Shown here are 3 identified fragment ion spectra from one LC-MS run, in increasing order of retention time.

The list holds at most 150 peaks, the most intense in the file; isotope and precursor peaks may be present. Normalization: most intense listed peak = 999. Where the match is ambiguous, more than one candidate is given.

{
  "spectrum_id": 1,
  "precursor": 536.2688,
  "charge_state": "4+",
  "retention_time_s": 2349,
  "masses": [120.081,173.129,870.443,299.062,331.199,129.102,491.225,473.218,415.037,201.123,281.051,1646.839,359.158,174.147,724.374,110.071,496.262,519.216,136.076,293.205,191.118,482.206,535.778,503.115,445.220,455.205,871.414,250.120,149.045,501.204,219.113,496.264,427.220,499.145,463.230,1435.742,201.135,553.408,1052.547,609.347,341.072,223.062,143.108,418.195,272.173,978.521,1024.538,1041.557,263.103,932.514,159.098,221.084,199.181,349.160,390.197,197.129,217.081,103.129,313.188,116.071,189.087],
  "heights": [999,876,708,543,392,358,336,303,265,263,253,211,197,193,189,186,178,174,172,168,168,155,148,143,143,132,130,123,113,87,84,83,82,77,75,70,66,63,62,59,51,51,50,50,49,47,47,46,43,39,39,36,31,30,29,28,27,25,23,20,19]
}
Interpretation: FANYPNHSGLGLFDIHSPR
Reliability: probable
Peak assignments:
110.071 → imm. H
120.081 → imm. F
136.076 → imm. Y
191.118 → a2
219.113 → b2
272.173 → y2
349.160 → internal PNH
427.220 → y7-H2O^2
496.262 → y4
609.347 → y5
724.374 → y6
1041.557 → y9
1435.742 → y13
1646.839 → y15

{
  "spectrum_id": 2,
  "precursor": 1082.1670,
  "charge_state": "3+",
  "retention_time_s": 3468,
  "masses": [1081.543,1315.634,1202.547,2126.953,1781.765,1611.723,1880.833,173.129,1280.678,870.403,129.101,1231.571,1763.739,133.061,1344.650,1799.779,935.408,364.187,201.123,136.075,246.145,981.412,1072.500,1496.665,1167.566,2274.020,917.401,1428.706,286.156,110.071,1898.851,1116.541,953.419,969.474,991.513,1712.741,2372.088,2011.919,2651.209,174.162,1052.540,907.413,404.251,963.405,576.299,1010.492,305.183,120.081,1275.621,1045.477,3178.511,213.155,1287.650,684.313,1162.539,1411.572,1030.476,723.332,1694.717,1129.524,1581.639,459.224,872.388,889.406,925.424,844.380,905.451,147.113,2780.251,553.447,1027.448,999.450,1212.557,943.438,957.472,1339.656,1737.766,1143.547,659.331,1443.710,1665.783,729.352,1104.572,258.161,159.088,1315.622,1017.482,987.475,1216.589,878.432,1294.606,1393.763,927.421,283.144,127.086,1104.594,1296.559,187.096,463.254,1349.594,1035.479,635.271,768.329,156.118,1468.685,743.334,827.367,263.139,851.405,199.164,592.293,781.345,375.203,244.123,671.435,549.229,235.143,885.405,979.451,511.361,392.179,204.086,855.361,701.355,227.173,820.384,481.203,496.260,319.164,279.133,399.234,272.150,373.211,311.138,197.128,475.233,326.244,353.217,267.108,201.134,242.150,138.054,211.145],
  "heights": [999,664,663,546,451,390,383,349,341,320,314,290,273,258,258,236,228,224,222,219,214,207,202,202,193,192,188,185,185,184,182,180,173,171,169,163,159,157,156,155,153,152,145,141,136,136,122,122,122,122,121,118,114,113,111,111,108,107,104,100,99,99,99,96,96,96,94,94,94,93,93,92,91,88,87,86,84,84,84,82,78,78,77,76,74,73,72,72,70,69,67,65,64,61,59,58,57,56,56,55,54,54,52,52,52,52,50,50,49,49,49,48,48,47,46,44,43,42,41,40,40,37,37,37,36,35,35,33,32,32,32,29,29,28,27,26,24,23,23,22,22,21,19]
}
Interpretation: TVYVEHDIDGTHEDTSVLDFVFM[Oxidation]GDVGTK selected as M+2
Reliability: secure
Peak assignments:
110.071 → imm. H
120.081 → imm. F
129.101 → y1-H2O
136.075 → imm. Y
147.113 → y1
173.129 → a2
201.123 → b2
235.143 → internal VY-CO
263.139 → internal VY
267.108 → internal EH
305.183 → y3
364.187 → b3
392.179 → internal YVE
404.251 → y4
463.254 → b4
481.203 → internal VEHD
576.299 → y6
592.293 → b5
684.313 → b12^2
723.332 → y7
729.352 → b6
844.380 → b7
870.403 → y8
957.472 → b8
969.474 → y9
1052.540 → y10-CH4SO
1072.500 → b9
1116.541 → y10
1129.524 → b10
1167.566 → y11-CH4SO
1212.557 → b11-H2O
1231.571 → y11
1344.650 → y12
1349.594 → b12-H2O
1443.710 → y13
1496.665 → b13
1611.723 → b14
1694.717 → b15-H2O
1712.741 → b15
1781.765 → b16-H2O
1799.779 → b16
1880.833 → b17-H2O
1898.851 → b17
2011.919 → b18
2126.953 → b19
2274.020 → b20
2651.209 → y24
2780.251 → y25

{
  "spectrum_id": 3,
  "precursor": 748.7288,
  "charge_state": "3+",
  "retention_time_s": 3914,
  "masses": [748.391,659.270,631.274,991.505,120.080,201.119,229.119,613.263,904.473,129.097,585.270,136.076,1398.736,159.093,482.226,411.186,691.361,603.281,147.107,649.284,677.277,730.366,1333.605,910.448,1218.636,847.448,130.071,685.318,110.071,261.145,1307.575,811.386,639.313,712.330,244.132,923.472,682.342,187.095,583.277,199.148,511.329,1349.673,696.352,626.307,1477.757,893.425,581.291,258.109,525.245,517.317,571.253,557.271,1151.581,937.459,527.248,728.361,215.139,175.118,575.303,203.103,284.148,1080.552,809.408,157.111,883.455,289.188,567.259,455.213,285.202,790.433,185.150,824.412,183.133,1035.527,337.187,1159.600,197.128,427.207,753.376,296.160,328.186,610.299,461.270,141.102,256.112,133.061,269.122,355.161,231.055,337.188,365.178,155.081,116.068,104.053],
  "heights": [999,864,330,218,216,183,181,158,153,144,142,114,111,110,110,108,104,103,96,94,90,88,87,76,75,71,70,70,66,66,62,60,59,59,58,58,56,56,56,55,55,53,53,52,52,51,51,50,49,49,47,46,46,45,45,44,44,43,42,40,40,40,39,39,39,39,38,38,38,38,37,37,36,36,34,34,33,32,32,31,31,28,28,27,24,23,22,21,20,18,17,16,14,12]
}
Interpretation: DLVGPEAEVIGAVSGGVDSTVAAK selected as M+3
Reliability: secure
Peak assignments:
201.119 → a2
229.119 → b2
289.188 → y3
328.186 → b3
682.342 → b7
691.361 → y7
790.433 → y8
811.386 → b8
847.448 → y9
904.473 → y10
910.448 → b9
991.505 → y11
1080.552 → b11
1151.581 → b12
1218.636 → y14

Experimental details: Cleavage enzyme: trypsin.